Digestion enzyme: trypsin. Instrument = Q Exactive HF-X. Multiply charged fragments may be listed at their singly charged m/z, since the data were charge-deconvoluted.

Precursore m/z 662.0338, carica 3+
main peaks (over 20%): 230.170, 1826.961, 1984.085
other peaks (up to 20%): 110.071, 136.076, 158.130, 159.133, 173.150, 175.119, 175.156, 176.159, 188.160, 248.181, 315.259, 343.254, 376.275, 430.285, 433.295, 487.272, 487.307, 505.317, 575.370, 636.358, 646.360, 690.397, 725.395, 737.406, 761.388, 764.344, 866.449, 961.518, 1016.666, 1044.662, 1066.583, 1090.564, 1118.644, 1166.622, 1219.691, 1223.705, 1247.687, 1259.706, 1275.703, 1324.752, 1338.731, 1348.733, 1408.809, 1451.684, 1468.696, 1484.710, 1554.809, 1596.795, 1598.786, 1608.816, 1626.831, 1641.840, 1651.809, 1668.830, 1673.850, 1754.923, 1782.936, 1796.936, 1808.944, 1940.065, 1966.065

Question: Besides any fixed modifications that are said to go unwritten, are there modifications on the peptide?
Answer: Yes. Modification(s): a TMT 6/10/11-plex tag on the N-terminus, a TMT 6/10/11-plex tag on K6 and a TMT 6/10/11-plex tag on K11.

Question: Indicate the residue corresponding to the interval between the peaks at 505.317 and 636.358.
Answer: Delta = 131.041; match: methionine (M) (residue mass 131.040).

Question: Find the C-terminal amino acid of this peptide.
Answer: K = lysine.

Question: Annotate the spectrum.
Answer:
  376.28 y1 +K(+229.16)
  505.32 y2 +E
  636.36 y3 +M
  737.41 y4 +T
  866.45 y5 +E
  1223.71 y6 +K(+229.16)
  1338.73 y7 +D
  1554.81 y9 +SE
  1641.84 y10 +S
  343.25 b1 +(+229.16)-L
  430.29 b2 +S
  646.36 b4 +SE
  761.39 b5 +D
  1118.64 b6 +K(+229.16)
  1247.69 b7 +E
  1348.73 b8 +T
  1608.82 b10 +ME
  487.31 y2-H2O
  315.26 a1
  1219.69 a7
  1984.09 precursor
  230.17 tag ion

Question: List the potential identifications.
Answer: (+229.16)-LSSEDK(+229.16)ETMEK(+229.16)
P(correct): 99%
Other possibilities: none

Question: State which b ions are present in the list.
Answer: b1, b2, b4, b5, b6, b7, b8 and b10.

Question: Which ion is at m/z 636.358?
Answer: m/z 636.358 corresponds to y3, i.e. the last 3 residues (MEK), charge 1+.